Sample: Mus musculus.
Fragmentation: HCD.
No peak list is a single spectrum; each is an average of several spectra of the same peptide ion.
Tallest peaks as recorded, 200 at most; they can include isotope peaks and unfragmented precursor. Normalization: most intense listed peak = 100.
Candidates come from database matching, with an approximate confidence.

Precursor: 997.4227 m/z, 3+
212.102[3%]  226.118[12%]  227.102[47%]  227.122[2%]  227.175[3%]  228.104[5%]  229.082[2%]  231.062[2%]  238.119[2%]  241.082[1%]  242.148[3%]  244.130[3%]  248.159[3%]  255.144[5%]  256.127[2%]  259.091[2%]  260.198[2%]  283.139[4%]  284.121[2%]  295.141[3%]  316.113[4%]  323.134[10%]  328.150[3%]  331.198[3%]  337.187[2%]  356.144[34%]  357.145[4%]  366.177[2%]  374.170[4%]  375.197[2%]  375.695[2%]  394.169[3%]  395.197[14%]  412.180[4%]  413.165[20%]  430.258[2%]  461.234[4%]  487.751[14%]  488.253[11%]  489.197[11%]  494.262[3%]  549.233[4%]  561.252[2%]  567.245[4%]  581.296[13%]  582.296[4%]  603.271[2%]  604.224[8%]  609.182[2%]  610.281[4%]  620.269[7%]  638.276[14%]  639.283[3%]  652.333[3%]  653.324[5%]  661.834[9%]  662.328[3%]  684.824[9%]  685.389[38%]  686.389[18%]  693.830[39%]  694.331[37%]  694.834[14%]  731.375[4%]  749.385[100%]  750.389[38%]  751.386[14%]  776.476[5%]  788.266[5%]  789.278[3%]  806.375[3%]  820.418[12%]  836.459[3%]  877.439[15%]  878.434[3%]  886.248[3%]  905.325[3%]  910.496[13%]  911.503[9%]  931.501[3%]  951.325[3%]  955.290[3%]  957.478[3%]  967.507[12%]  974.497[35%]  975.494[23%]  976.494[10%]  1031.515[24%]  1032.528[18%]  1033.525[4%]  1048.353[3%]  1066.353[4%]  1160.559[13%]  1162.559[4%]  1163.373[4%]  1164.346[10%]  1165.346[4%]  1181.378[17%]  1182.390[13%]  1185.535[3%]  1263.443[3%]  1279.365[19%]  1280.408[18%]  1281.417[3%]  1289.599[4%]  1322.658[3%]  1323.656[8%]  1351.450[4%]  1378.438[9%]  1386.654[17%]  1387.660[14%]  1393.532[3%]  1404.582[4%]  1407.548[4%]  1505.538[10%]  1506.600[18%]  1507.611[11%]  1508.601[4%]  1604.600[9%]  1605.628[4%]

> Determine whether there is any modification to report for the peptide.
Yes, specifically phosphorylation on S8 and oxidation on M25.

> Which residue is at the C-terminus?
That is lysine (K).

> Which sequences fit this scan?
  LLPEFDDS(+79.97)DYDDVPEEGPGAPASVM(+15.99)TK [0.90]
  LLPEFDDSDY(+79.97)DDVPEEGPGAPASVM(+15.99)TK [0.05]
Localization is not certain.

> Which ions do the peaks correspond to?
y7 749.385, internal-PE 227.102, y14++ 693.830, y7 iso1 750.389, y7-CH4SO 685.389, y14++ iso1 694.331, y10 974.497, internal-PEE 356.144, y11 1031.515, y10 iso1 975.494, internal-PEEG 413.165, y11 iso1 1032.528, y7-CH4SO iso1 686.389, y14 1386.654, y9 877.439, y3 395.197, y7 iso2 751.386, y14++ iso2 694.834, y10++ 487.751, y14 iso1 1387.660, y5 581.296, y12 1160.559, y10-CH4SO 910.496, internal-PGA 226.118, y11-CH4SO 967.507, y8 820.418, internal-PEFD 489.197, y10++ iso1 488.253, b12 1505.538, y10 iso2 976.494, b13 1604.600, y14-CH4SO++ 661.834, y10-CH4SO iso1 911.503, y14-H2O++ 684.824, internal-PEFDD 604.224, internal-PE iso1 228.104, internal-PEF 374.170, internal-PEEGPG 567.245, y13 1289.599, internal-EEG 316.113, internal-PEE iso1 357.145, y11 iso2 1033.525, b13 iso1 1605.628, y7-H2O 731.375, internal-GPGA 283.139, y5 iso1 582.296, b12-H3PO4 1407.548, b2 227.175, internal-GPG 212.102, y14-CH4SO 1322.658, y9 iso1 878.434, y14-CH4SO++ iso1 662.328, y4 494.262, y3-CH4SO 331.198, y6 652.333, y10-NH3 957.478, y2 248.159, internal-PAS 256.127, internal-EE 259.091, internal-PGA iso1 227.122, y7++ 375.197, internal-PAS-H2O 238.119, internal-PASVM(+15.99)T 603.271, internal-EGP 284.121, internal-DD 231.062, internal-EE-H2O 241.082

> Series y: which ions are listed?
y2, y3, y4, y5, y6, y7, y8, y9, y10, y11, y12, y13 and y14.